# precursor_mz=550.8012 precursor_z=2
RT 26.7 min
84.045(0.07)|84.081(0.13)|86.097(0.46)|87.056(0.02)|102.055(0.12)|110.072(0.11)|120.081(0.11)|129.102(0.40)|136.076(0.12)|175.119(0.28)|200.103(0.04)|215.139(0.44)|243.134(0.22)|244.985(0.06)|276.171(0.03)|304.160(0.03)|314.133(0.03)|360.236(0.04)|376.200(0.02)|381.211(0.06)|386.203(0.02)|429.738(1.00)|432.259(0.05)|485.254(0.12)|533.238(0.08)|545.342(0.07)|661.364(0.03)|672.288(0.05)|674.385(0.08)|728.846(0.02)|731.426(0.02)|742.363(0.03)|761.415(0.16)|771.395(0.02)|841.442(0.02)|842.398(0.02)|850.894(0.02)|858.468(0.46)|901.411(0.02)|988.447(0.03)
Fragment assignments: 175.119 (y1) | 304.160 (y2) | 432.259 (y3) | 545.342 (y4) | 674.385 (y5) | 761.415 (y6) | 381.211 (y6²⁺) | 858.468 (y7) | 429.738 (y7²⁺) | 243.134 (b2) | 841.442 (y7-NH3) | 485.254 (y8-H2O²⁺) | 215.139 (a2) | 314.133 (internal-EPS) | 84.045 (imm. E-H2O) | 84.081 (imm. K-NH3) | 86.097 (imm. L/I) | 102.055 (imm. E)
Likeliest peptide: LEPSELKER (0.99)
Formula: C47H81N13O17; Calculated mass: 1099.5873 Da; Error: +0.5 ppm; Matched intensity: 74%; Organism: Mus musculus; Neutral mass: 1099.588 Da; Stretches of unproven order: L1-E2

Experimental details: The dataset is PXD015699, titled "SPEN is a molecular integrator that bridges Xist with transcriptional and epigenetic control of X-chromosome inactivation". The biological source of the sample is Mus musculus. Recorded for this sample: material: nuclear extract; extract: GFP-trap immunoprecipitate. The protease here was trypsin. Fragmentation was carried out by HCD, with Q Exactive HF-X as the instrument.